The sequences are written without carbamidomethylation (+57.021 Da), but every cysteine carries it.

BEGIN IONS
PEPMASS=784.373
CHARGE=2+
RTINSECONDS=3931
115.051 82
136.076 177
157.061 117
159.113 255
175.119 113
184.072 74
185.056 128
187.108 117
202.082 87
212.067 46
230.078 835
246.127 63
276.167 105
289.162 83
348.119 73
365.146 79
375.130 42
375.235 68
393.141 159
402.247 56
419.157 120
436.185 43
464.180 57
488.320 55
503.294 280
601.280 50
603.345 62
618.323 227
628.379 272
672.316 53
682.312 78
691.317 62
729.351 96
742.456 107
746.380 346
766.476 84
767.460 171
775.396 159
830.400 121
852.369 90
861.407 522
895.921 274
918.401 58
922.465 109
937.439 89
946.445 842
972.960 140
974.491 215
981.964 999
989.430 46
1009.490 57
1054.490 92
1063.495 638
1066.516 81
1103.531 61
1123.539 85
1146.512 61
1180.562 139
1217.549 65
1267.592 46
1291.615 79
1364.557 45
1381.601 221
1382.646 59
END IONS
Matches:
- SVGGSGGGSFGDN(deam)LVTR, 0.99
Formula: C64H102N20O26 | Calculated mass: 1566.7274 Da | Share of listed intensity explained: 15% | Bond coverage: 13 of 16 | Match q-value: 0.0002
Marked peaks:
175.119  y1
276.167  y2
375.235  y3
488.320  y4
603.345  y5
775.396  y7
922.465  y8
1009.490  y9
1066.516  y10
1123.539  y11
1180.562  y12
1267.592  y13
691.317  y15++
187.108  b2
682.312  y15-H2O++
159.113  a2

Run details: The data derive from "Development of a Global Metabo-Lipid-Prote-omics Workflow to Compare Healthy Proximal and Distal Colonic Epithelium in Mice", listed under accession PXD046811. Source species: Mus musculus. Sample details: genotype: wild type; health: healthy. Enzyme: trypsin. Spectra were recorded on Q Exactive HF-X using HCD fragmentation.